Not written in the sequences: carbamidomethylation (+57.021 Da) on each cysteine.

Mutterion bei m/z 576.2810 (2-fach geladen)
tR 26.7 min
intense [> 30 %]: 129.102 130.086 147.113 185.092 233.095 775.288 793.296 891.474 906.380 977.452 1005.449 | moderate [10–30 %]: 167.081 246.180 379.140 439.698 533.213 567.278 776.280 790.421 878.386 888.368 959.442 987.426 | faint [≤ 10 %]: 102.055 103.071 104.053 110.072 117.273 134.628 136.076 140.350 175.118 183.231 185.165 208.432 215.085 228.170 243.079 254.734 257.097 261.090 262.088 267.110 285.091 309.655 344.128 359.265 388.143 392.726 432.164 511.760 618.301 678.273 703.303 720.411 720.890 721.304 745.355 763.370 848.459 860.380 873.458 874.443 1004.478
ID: EMTCRDIVK
Conf.: confident
Formula: C46H82N14O16S2
Error: -0.0 ppm
Explained intensity: 76%
Cleavages seen: 7 of 8
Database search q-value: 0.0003
Protein's organism: Homo sapiens
Measured neutral mass: 1150.547 Da
Fragment ions: {"a1": 102.055, "Imm-M": 104.053, "y1-H2O": 129.102, "y1-NH3": 130.086, "y1": 147.113, "y2-H2O": 228.170, "a2": 233.095, "b2-H2O": 243.079, "y2": 246.180, "b2": 261.090, "internal-TC": 262.088, "b3-H2O": 344.128, "y3": 359.265, "b6-H2O²⁺": 388.143, "internal-CRD": 432.164, "y8²⁺": 511.760, "internal-TCRD": 533.213, "prec-H2O²⁺": 567.278, "b5": 678.273, "b6-H2O": 775.288, "y6": 790.421, "b6": 793.296, "y7-H2O": 873.458, "y7-NH3": 874.443, "a7": 878.386, "b7-H2O": 888.368, "y7": 891.474, "b7": 906.380, "a8": 977.452, "b8": 1005.449}

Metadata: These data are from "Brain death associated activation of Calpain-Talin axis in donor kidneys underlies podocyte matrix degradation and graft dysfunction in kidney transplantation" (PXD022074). Derived from Homo sapiens. Biopsies homogenised in RIPA with inhibitors; pools of five per outcome separated by SDS-PAGE, lanes cut into horizontal slices, in-gel reduction, alkylation and trypsin digestion; nano-UHPLC-MS/MS on Q Exactive HF, label-free. Conditions of this sample: run type: fraction series; material: kidney cortex biopsy, pooled; fraction: gel slice 18. Proteolysis was carried out with trypsin. Instrument of acquisition: Q Exactive HF.